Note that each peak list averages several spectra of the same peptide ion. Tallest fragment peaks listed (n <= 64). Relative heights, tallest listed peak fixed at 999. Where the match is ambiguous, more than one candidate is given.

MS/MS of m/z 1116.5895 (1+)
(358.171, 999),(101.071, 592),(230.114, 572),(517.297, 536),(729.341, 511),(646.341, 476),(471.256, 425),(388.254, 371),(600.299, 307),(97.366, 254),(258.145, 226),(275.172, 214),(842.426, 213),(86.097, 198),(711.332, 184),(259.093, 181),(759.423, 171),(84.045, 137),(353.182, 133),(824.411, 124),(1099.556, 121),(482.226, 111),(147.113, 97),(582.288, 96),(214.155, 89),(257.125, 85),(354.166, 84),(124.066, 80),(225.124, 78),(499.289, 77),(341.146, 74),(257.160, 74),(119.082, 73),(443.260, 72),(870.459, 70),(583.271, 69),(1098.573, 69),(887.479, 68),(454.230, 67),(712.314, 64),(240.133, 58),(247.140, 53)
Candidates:
  TQQIEELQK | secure
Formula: C47H81N13O18
Share of listed intensity explained: 85%
Protein match: Isocitrate lyase (aceA, P0A9G6)
Protein positions: 5-13
Residues the ladder does not order: T1-Q2
Ions assigned: 84.045 immonium E-H2O, 86.097 immonium L/I, 101.071 immonium Q, 147.113 y1, 230.114 b2, 257.125 QQ internal, 257.160 y2-H2O, 259.093 EE internal, 275.172 y2, 358.171 b3, 388.254 y3, 443.260 a4, 454.230 b4-NH3, 471.256 b4, 499.289 y4-H2O, 517.297 y4, 582.288 b5-H2O, 583.271 b5-NH3, 600.299 b5, 646.341 y5, 711.332 b6-H2O, 712.314 b6-NH3, 729.341 b6, 759.423 y6, 824.411 b7-H2O, 842.426 b7, 870.459 y7-NH3, 887.479 y7, 1098.573 parent-H2O, 1099.556 parent-NH3

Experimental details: Sample source (organism): Escherichia coli. Ion dissociation was performed by HCD.